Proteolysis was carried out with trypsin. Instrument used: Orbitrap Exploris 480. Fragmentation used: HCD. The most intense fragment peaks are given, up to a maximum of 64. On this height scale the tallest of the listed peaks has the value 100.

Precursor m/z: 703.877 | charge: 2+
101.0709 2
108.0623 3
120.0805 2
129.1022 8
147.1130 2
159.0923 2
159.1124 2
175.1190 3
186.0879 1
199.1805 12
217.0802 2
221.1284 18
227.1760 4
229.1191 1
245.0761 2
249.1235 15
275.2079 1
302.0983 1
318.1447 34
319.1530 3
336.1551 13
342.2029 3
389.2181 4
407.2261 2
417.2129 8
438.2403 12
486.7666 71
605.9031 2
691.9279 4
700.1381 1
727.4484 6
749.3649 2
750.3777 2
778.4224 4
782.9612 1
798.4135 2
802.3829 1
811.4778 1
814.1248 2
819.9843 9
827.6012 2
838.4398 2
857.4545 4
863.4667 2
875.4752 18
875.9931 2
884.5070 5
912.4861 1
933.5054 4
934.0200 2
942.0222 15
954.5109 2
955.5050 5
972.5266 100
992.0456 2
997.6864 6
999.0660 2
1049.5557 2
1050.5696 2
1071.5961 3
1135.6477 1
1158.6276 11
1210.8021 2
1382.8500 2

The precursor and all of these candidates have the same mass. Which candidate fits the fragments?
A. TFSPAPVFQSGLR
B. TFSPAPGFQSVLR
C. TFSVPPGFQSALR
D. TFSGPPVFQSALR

C = TFSVPPGFQSALR. How many b and y ions does each candidate match? 5 for A, 5 for B, 10 for C and 5 for D.

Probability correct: 98%
Annotation: y(1) +R at 175.1190, y(7) at 778.4224, y(8) +P at 875.4752, y(8) 2+ at 438.2403, y(9) +P at 972.5266, y(9) 2+ at 486.7666, y(10) +V at 1071.5961, y(11) +S at 1158.6276, b(2) +TF at 249.1235, b(3) +S at 336.1551, y(9)-H2O at 954.5109, y(9)-NH3 at 955.5050, b(3)-H2O at 318.1447, b(4)-H2O at 417.2129, a(2) at 221.1284, immonium Q at 101.0709, immonium F at 120.0805
Further peaks fit a co-eluting peptide: LLDEGQAGDNVGLLLRGLKK [z=3] - y(1) at 147.1130, b(2) at 227.1760, y(2) at 275.2079, b(3) at 342.2029, y(9) at 997.6864, y(11) at 1210.8021, y(13) at 1382.8500